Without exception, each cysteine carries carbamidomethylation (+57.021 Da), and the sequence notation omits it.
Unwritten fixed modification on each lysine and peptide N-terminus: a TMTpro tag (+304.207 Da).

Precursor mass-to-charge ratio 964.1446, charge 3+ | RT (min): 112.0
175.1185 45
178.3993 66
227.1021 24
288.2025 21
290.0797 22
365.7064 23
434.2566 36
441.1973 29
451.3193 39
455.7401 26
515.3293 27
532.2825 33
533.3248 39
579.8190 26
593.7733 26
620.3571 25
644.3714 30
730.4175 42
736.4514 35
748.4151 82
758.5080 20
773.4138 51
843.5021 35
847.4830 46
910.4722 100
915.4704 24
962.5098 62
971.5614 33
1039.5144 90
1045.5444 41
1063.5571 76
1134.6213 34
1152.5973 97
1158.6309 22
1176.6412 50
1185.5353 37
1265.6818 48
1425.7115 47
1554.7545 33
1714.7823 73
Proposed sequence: EVSQVDTICECLLEHEEQVLR - near certain, 99%
Calculated mass: 2889.4173 Da
Explained intensity: 69%
Bond coverage: 19 of 20
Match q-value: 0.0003
Protein match: Nuclear pore complex protein Nup133 (NUP133, Q8WUM0)
Residues: 692-712
Taxon: Homo sapiens
Neutral mass: 2889.412 Da
Order not fixed by the main ion series: Q18-V19
Peaks accounted for:
y1: 175.12
y2: 288.20
y4: 515.33
y5: 644.37
y6: 773.41
y7: 910.47
y7++: 455.74
y8: 1039.51
y9: 1152.60
y10: 1265.68
y11: 1425.71
y12: 1554.75
y13: 1714.78
b1: 434.26
b2: 533.32
b3: 620.36
b4: 748.42
b5: 847.48
b6: 962.51
b7: 1063.56
b8: 1176.64
b7-H2O: 1045.54
b8-H2O: 1158.63
int. CE: 290.08

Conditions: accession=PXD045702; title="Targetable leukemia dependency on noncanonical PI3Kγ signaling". Derived from Homo sapiens. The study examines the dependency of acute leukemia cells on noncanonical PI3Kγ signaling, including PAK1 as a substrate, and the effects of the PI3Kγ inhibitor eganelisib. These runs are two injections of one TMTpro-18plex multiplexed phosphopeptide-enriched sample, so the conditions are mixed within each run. Sample details: extract: phosphopeptide enrichment (Fe-NTA). Digestion of the proteins employed trypsin. Acquisition: HCD on Orbitrap Fusion Lumos.